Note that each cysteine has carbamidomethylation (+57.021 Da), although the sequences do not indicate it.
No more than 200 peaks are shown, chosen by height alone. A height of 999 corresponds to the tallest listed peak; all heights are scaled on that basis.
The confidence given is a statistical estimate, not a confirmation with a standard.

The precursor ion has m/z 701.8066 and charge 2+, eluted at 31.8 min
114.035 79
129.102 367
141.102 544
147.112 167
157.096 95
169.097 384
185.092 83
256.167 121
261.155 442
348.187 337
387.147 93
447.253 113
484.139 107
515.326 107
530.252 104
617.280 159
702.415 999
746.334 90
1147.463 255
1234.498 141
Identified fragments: [(141.102, "a2"), (261.155, "y2"), (169.097, "b2"), (129.102, "y1-H2O"), (1147.463, "y11"), (147.112, "y1"), (617.280, "y6"), (1234.498, "y12"), (530.252, "y5"), (157.096, "internal PS-CO"), (387.147, "internal PSSD"), (746.334, "y7"), (185.092, "internal PS")]
Shortlist:
#1 APSSDAQESGPDNK (fairly confident)
Modifications: none | Matched intensity: 61% | Backbone bonds with an ion: 7 of 13 | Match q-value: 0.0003 | Protein's organism: Glycine max | Measured neutral mass: 1401.599 Da | Order taken from the database: A1-P2, S4-Q7, G10-D12

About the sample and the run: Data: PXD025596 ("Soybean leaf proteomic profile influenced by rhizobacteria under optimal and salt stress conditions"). The sample originates from Glycine max. Experimental condition: material: leaf; setting: growth chamber, vermiculite; time: 28 days after planting. Proteins were proteolysed with trypsin. Acquisition instrument: Q Exactive HF.